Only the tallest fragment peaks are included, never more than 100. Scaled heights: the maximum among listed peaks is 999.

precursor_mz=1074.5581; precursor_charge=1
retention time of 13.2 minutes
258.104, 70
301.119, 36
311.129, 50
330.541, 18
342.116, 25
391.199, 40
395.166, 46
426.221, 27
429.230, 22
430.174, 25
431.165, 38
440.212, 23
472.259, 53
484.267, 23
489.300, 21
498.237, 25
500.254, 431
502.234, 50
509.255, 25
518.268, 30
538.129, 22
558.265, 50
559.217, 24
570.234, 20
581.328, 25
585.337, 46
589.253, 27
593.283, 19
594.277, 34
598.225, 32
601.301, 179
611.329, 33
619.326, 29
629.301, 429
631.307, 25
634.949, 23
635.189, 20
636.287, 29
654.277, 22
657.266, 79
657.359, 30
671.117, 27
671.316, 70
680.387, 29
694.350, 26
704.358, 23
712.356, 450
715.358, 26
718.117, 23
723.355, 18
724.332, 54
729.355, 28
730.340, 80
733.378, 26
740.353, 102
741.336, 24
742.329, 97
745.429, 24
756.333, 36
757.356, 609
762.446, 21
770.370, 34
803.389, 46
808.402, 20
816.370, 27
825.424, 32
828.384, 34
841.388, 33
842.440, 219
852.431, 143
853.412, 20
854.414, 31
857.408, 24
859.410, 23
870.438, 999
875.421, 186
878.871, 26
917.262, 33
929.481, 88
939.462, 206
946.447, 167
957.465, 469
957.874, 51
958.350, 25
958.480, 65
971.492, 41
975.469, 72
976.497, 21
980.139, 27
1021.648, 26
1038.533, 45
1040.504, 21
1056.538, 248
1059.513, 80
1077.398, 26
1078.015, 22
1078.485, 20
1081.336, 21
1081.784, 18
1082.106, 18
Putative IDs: {"KAYHEQLSV": "99%"}
Modifications: none; Intensity explained: 68%; Backbone bonds with an ion: 8 of 8; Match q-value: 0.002
What each peak is: 258.104 int. EQ, 395.166 int. HEQ, 429.230 y4-17, 430.174 int. YHE, 472.259 a4, 500.254 b4, 558.265 y5-17, 601.301 a5, 629.301 b5, 694.350 y6-18, 712.356 y6, 729.355 a6, 757.356 b6, 842.440 a7, 852.431 b7-18, 853.412 b7-17, 857.408 y7-18, 870.438 b7, 875.421 y7, 929.481 a8, 939.462 b8-18, 946.447 y8, 957.465 b8, 958.480 b8 isotope, 1056.538 precursor-18

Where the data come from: Taxon: Homo sapiens. Experimental condition: material: pleural effusion cells; clinical group: epithelioid malignant pleural mesothelioma; extract: HLA class I peptides (W6/32 immunoprecipitation). The analysis was done without digesting the sample with a protease. The instrument used was Bruker Daltonics timsTOF series.